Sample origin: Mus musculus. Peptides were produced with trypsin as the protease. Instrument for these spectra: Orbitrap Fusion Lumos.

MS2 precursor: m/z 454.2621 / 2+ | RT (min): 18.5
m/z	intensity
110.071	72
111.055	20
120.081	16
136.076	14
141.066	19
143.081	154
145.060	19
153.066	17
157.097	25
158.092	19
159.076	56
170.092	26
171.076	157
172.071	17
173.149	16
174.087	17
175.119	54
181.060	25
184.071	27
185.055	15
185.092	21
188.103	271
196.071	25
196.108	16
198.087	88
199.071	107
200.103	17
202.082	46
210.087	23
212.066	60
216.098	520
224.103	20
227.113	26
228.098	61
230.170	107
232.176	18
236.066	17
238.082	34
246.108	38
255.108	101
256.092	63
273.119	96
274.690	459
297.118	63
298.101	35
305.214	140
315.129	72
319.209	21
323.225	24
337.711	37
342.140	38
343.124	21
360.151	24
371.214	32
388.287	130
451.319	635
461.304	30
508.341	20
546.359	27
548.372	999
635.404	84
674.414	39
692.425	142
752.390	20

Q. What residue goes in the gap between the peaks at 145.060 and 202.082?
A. The residue mass of glycine (G) is 57.021, which matches the gap of 57.022.

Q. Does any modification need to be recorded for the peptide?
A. Yes, the following: a TMTpro tag on K7.

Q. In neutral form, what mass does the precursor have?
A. It comes to 906.510 Da, via (m/z − 1.00728) × 2.

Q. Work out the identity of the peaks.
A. 548.372 (y2), 451.319 (y1), 216.098 (int. GGT), 305.214 (whole tag), 198.087 (int. GGT-H2O), 202.082 (b3), 342.140 (b5-H2O), 184.071 (b3-H2O), 360.151 (b5), 145.060 (b2), 174.087 (a3)

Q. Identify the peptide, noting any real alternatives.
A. GSGGTPK(tmtpro)
Estimated confidence: 90%